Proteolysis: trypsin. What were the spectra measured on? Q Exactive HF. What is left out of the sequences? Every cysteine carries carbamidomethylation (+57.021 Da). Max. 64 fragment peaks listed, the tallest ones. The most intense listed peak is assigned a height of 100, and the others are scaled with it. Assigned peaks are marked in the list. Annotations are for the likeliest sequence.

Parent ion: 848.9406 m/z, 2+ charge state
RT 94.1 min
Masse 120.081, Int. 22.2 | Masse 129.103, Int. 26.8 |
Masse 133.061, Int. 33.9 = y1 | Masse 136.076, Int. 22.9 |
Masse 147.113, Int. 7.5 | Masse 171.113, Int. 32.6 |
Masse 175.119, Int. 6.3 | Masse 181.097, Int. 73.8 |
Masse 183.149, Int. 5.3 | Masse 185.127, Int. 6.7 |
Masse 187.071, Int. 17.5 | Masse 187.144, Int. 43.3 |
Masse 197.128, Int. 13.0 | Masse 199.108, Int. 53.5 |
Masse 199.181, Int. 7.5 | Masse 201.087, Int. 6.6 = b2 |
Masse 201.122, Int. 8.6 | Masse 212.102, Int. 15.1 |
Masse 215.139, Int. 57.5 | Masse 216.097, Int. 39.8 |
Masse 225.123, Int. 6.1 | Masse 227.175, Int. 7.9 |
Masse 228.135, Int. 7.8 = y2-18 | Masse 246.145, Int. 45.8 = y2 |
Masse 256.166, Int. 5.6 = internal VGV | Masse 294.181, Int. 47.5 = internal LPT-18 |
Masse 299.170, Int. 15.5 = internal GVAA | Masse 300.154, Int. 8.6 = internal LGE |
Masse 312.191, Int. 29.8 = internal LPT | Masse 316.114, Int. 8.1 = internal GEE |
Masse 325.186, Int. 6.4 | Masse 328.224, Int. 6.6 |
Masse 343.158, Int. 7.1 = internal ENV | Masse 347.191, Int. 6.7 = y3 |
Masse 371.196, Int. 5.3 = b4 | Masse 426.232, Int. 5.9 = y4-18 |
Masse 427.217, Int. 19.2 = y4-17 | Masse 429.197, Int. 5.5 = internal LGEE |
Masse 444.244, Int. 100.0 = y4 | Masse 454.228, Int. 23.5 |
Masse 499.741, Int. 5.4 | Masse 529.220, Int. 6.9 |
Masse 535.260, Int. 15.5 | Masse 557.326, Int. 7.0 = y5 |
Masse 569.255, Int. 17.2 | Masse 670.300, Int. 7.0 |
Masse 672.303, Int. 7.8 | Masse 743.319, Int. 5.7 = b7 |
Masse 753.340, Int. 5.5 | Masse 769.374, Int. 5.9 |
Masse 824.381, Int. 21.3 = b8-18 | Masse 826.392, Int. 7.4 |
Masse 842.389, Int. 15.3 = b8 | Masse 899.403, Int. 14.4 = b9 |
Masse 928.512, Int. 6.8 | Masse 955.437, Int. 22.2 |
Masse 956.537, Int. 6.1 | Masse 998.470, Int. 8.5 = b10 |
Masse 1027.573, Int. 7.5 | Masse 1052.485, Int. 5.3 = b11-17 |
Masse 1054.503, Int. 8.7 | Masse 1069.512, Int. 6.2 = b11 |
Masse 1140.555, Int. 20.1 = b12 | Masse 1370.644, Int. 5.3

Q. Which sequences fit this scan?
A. EALGEENVGVAALPTIN
Match confidence: 99%

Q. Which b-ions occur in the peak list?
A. b2, b4, b7, b8, b9, b10, b11 and b12.

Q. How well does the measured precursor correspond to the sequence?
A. Against the calculated m/z of 848.9412, the error is -0.8 ppm.